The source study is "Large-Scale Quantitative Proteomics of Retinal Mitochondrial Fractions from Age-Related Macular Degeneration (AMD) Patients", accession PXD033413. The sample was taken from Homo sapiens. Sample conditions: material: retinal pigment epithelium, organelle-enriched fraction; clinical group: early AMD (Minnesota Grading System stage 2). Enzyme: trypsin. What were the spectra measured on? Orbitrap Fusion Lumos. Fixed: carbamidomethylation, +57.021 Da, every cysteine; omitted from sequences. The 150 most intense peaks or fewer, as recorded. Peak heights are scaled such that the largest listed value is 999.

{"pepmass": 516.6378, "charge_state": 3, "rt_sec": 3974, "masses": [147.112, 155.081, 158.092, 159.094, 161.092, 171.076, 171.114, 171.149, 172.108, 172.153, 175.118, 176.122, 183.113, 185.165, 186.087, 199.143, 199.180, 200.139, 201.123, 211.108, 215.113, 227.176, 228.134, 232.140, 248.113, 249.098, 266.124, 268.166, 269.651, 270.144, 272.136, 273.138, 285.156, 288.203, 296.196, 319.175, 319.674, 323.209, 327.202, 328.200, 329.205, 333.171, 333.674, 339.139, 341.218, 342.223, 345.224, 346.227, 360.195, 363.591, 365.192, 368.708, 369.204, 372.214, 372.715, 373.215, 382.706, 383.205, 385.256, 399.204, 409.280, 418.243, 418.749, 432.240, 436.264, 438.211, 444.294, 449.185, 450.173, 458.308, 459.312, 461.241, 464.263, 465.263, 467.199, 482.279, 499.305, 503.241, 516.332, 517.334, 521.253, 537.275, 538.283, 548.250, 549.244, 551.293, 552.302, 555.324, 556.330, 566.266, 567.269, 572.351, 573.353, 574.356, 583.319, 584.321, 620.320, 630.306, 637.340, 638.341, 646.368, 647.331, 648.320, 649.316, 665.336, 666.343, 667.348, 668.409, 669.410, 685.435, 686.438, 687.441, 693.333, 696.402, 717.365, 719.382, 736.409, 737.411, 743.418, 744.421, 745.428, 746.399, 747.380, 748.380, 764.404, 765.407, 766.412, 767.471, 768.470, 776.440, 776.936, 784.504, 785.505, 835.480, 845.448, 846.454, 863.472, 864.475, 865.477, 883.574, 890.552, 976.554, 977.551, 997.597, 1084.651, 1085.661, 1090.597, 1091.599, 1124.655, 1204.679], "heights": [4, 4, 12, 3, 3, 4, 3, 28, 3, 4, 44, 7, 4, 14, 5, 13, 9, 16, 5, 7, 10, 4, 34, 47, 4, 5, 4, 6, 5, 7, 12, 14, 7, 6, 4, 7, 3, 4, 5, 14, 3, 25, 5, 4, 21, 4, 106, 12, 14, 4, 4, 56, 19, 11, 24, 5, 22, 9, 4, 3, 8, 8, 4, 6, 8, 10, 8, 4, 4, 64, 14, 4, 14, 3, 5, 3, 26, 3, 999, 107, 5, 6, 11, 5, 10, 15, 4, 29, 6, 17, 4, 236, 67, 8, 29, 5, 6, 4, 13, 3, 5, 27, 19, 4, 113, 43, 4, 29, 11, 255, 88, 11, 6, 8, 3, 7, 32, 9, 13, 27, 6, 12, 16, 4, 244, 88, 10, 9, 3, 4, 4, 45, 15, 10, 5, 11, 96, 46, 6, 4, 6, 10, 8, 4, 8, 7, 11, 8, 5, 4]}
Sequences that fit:
#1 VVQHSNVVINLIGR (confident, 99%)
Modified residues: none
Monoisotopic mass: 1546.8944 Da
Share of listed intensity explained: 57%
Cleavages seen: 12 of 13
Fragment assignments:
  175.118 y1
  232.140 y2
  345.224 y3
  458.308 y4
  572.351 y5
  685.435 y6
  784.504 y7
  883.574 y8
  1084.651 y10
  199.143 b2
  327.202 b3
  464.263 b4
  551.293 b5
  665.336 b6
  333.171 b6(2+)
  764.404 b7
  382.706 b7(2+)
  863.472 b8
  432.240 b8(2+)
  976.554 b9
  1090.597 b10
  158.092 y1-NH3
  215.113 y2-NH3
  328.200 y3-NH3
  555.324 y5-NH3
  668.409 y6-NH3
  767.471 y7-NH3
  1204.679 y11-NH3
  647.331 b6-H2O
  746.399 b7-H2O
  747.380 b7-NH3
  846.454 b8-NH3
  171.149 a2
  436.264 a4
  637.340 a6
  736.409 a7
  835.480 a8
  171.114 internal IG
  199.180 internal LI-CO
  200.139 internal VQ-CO
  227.176 internal LI
  228.134 internal VQ
  266.124 internal QH
  339.139 internal HSN
  341.218 internal INL
  365.192 internal VQH
  438.211 internal HSNV
  467.199 internal QHSN
  159.094 y1-NH3 isotope
  172.153 a2 isotope
  176.122 y1 isotope
  329.205 y3-NH3 isotope
  333.674 b6(2+) isotope
  342.223 internal INL isotope
  346.227 y3 isotope
  383.205 b7(2+) isotope
  459.312 y4 isotope
  465.263 b4 isotope
  556.330 y5-NH3 isotope
  573.353 y5 isotope
  574.356 y5 2nd isotope
  638.341 a6 isotope
  666.343 b6 isotope
  667.348 b6 2nd isotope
  669.410 y6-NH3 isotope
  686.438 y6 isotope
  687.441 y6 2nd isotope
  737.411 a7 isotope
  748.380 b7-NH3 isotope
  765.407 b7 isotope
  766.412 b7 2nd isotope
  768.470 y7-NH3 isotope
  785.505 y7 isotope
  864.475 b8 isotope
  865.477 b8 2nd isotope
  977.551 b9 isotope
  1085.661 y10 isotope
  1091.599 b10 isotope